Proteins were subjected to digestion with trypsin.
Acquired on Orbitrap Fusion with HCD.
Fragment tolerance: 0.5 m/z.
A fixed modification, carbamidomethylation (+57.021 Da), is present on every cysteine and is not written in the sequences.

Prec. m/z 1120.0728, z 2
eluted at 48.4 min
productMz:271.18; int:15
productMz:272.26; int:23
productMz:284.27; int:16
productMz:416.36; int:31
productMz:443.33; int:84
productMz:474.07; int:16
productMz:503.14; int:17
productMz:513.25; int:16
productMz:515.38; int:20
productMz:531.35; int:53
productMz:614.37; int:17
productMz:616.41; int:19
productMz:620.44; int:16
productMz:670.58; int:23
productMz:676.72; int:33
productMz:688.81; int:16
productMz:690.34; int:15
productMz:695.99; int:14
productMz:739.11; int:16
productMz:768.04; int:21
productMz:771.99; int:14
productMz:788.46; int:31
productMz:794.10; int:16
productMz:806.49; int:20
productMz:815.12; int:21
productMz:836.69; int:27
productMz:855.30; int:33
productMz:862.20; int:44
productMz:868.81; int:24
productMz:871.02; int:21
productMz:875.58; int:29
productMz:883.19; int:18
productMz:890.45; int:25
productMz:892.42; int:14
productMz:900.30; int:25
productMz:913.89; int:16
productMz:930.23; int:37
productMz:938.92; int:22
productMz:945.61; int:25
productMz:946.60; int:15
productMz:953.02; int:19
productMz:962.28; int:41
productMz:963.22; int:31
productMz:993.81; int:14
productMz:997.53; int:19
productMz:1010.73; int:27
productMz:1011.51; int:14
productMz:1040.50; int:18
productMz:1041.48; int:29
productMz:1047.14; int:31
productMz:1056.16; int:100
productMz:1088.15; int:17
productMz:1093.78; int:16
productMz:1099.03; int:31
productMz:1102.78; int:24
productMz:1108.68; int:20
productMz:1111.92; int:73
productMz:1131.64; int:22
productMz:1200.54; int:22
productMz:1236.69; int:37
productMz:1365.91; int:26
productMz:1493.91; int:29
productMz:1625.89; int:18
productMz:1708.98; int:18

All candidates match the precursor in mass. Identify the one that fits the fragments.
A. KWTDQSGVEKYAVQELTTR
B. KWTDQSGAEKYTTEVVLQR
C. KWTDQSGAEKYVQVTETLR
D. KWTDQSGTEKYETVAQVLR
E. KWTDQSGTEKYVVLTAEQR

B, that is, KWTDQSGAEKYTTEVVLQR. Matches (b and y ions) = 8 for A, 15 for B, 12 for C, 8 for D and 9 for E.

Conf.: very strong
Annotated peaks: y4 at 515.38, y5 at 614.37, y8 at 945.61, y9 at 1108.68, y10 at 1236.69, y11 at 1365.91, y13 at 1493.91, y15 at 1708.98, y15(2+) at 855.30, y18(2+) at 1056.16, b4 at 531.35, b10 at 1131.64, b14 at 1625.89, y18-H2O(2+) at 1047.14, b4-H2O at 513.25, y3 or b3 at 416.36, y8 isotope at 946.60